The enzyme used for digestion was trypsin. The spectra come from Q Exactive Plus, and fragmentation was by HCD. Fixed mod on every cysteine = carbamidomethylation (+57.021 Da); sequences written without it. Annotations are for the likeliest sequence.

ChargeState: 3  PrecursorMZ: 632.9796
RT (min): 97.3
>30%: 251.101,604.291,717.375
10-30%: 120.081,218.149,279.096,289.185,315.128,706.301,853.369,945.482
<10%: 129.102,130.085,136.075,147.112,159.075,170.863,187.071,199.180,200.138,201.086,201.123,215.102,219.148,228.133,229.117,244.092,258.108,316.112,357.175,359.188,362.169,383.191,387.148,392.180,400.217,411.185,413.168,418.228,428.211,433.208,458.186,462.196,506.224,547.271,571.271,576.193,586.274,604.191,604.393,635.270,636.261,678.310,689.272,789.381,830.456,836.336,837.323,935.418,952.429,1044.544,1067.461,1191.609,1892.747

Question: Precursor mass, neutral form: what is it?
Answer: 1895.917 Da, obtained as 3 × (m/z − 1.00728).

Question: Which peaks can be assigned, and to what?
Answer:
147.112,y1
218.149,y2
289.185,y3
418.228,y4
547.271,y5
604.291,y6
717.375,y7
359.188,y7(2+)
830.456,y8
945.482,y9
1044.544,y10
1191.609,y11
279.096,b2
392.180,b3
506.224,b4
635.270,b5
706.301,b6
853.369,b7
952.429,b8
1067.461,b9
129.102,y1-H2O
130.085,y1-NH3
200.138,y2-H2O
201.123,y2-NH3
400.217,y4-H2O
586.274,y6-H2O
689.272,b6-NH3
836.336,b7-NH3
935.418,b8-NH3
251.101,a2
678.310,a6
159.075,internal-GE-CO
187.071,internal-GE
201.086,internal-EA
215.102,internal-VD
228.133,internal-LN
229.117,internal-DL
244.092,internal-NE
315.128,internal-NEA
316.112,internal-GEE
357.175,internal-LNE
362.169,internal-FVD
387.148,internal-GEEA
428.211,internal-LNEA
433.208,internal-AFVD
462.196,internal-NEAF
120.081,imm. F
136.075,imm. Y

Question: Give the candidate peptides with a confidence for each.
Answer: DYLNEAFVDLLGEEAAK (confidence 0.99)